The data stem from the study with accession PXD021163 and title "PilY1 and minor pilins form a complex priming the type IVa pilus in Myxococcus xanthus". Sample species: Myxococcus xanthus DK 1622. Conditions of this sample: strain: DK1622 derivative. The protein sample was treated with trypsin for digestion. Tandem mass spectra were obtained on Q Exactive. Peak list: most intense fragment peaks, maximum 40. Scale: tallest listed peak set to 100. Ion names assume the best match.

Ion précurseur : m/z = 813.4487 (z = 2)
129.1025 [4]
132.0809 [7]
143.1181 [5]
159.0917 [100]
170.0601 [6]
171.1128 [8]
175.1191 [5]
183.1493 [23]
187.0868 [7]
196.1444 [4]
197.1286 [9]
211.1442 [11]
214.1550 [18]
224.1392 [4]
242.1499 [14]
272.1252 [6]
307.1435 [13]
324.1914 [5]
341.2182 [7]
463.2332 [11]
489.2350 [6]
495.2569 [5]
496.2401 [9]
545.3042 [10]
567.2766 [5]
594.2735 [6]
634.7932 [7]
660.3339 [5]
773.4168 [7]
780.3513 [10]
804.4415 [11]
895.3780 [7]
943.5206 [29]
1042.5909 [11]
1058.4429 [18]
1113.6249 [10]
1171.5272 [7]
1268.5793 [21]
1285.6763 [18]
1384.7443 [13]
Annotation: 175.1191 = y1+ | 545.3042 = y5+ | 660.3339 = y6+ | 773.4168 = y7+ | 943.5206 = y9+ | 1042.5909 = y10+ | 1113.6249 = y11+ | 1285.6763 = y13+ | 1384.7443 = y14+ | 242.1499 = b2+ | 341.2182 = b3+ | 224.1392 = b2-H2O+ | 324.1914 = b3-NH3+ | 495.2569 = b5-H2O+ | 496.2401 = b5-NH3+ | 567.2766 = b6-NH3+ | 214.1550 = a2+ | 804.4415 = p-H2O++ | 272.1252 = int VGD
Best match: QLVGDAVGLLDALGER
Reliability: 99%
Mods: none | Precursor mass error: +2.7 ppm | Explained intensity: 40% | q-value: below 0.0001 | Protein match: Epoxide hydrolase (MXAN_1644, Q1DBS7) | Position in protein: 78-93 | Precursor neutral mass: 1624.883 Da
Further peaks fit a co-eluting peptide: VAWPIYDWMGVC[Carbamidomethyl]K, charge 2, m/z 812.89; its peaks: 171.1128 = b2+ | 307.1435 = y2+ | 463.2332 = y4+ | 594.2735 = y5+ | 780.3513 = y6+ | 895.3780 = y7+ | 1058.4429 = y8+ | 1171.5272 = y9+ | 1268.5793 = y10+